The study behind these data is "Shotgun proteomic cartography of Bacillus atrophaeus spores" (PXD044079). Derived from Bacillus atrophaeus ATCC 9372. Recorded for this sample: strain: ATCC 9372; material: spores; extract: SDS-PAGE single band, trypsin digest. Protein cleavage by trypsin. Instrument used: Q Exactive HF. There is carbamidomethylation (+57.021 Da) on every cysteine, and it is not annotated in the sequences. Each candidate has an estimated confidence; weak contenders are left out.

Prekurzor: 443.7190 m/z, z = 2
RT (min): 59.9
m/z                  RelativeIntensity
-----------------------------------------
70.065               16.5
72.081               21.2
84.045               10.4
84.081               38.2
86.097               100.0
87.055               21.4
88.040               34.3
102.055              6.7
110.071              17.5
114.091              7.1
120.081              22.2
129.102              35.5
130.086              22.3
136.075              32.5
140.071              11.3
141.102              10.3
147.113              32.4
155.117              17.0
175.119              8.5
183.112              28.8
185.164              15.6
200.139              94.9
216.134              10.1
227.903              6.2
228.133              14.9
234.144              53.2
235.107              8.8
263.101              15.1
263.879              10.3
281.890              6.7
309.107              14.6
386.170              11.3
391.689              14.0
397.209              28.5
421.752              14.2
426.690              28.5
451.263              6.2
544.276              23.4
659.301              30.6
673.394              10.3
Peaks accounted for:
147.113  y1
234.144  y2
397.209  y3
544.276  y4
659.301  y5
228.133  b2
129.102  y1-H2O
130.086  y1-NH3
216.134  y2-H2O
87.055  a1
200.139  a2
235.107  int DF-CO
263.101  int DF
84.081  imm K-NH3
86.097  imm L/I
88.040  imm D
120.081  imm F
136.075  imm Y
Best hit: NLDFYSK
Conf.: 99%
Alternatives: nothing close
Modifications: none
Chemical formula: C41H59N9O13
Theoretical neutral mass: 885.4232 Da
Precursor mass error: +0.2 ppm
Explained intensity: 68%
Cleavages seen: 5 of 6
Protein's organism: Bacillus atrophaeus
Observed mass: 885.423 Da